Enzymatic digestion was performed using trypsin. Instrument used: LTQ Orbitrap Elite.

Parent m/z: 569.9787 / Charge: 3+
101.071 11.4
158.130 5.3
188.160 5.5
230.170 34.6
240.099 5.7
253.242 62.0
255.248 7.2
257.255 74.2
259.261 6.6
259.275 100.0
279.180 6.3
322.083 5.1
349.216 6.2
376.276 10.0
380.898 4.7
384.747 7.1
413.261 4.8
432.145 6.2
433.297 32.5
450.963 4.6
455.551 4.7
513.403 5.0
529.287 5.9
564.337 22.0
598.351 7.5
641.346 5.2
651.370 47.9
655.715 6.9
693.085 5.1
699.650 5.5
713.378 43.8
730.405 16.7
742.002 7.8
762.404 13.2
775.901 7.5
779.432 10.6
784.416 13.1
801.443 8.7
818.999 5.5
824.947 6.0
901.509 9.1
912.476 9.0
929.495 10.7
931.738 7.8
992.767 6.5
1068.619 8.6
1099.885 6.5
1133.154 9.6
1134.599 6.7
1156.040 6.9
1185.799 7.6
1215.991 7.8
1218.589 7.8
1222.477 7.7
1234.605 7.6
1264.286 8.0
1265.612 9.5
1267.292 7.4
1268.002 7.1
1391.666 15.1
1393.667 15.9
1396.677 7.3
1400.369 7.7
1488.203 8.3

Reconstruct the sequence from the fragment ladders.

The precursor ion at m/z 569.9787 carries charge 3+, so its neutral mass is 1706.914 Da.

y series, read from the C-terminus, starting from water plus a proton (19.018):
y1 376.276: +357.258 = K(+229.16)
y2 433.297: +57.021 = G
y3 564.337: +131.040 = M
y4 651.370: +87.033 = S
y5 779.432: +128.062 = Q
End of the y ladder to MH+: 928.49 = an open gap

We read the b series from the N-terminus, starting from a proton (1.007):
b ion 730.405: +729.398 = an open gap
b ion 801.443: +71.038 = A
b ion 929.495: +128.052 = Q

Partial sequence: (729.398 Da)AQQSMGK(+229.16).

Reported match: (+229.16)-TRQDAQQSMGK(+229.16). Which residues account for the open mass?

(+229.16)-TRQD accounts for the 729.398 gap (calc. 729.397).
Whole peptide: calculated 1706.914 Da, measured 1706.914.

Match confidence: 0.99
Interpreted peaks: Imm-Q at 101.071, whole tag at 230.170, y1 at 376.276, y2 at 433.297, b7^2+ at 529.287, y3 at 564.337, b3-NH3 at 598.351, y4 at 651.370, b4-NH3 at 713.378, b4 at 730.405, y5-NH3 at 762.404, y5 at 779.432, b5-NH3 at 784.416, b5 at 801.443, a6 at 901.509, b6-NH3 at 912.476, b6 at 929.495